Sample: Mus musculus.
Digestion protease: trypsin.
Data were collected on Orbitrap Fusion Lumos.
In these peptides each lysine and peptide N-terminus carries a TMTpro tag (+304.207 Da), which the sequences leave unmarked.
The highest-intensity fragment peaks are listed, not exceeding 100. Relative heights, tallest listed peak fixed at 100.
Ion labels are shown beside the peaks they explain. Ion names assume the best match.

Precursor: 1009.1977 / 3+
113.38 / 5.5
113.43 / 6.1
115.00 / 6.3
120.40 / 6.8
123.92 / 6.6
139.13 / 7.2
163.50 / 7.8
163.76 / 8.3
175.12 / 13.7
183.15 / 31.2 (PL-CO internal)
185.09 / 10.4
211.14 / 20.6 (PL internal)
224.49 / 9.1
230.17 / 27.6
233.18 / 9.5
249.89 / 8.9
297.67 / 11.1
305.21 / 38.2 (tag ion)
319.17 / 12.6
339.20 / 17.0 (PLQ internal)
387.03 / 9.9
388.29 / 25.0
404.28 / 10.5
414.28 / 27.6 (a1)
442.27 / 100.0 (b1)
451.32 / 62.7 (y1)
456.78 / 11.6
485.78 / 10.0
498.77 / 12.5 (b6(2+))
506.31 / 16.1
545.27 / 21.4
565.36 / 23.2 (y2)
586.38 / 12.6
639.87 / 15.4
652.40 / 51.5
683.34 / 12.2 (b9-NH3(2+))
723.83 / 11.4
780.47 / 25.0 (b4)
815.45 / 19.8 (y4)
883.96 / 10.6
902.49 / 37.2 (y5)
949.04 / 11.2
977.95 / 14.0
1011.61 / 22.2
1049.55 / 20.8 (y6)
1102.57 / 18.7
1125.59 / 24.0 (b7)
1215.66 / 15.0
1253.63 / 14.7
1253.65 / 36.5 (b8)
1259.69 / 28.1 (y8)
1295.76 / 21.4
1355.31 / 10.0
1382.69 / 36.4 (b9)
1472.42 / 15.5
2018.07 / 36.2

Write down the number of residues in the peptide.
21 residues.

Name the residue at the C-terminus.
K, that is, lysine.

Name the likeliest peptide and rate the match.
HPLQSEEQEVGIDPLFSYSNK (99%)

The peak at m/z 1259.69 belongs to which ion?
The peak at m/z 1259.69 comes from y8, that is, the last 8 residues (PLFSYSNK), charge 1+.

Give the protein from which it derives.
TBC1 domain family member 5 (Tbc1d5, Q80XQ2), residues 10 to 30 (shared; other genes: 1).

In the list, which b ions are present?
b1, b4, b6, b7, b8 and b9.

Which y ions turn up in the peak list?
y1, y2, y4, y5, y6 and y8.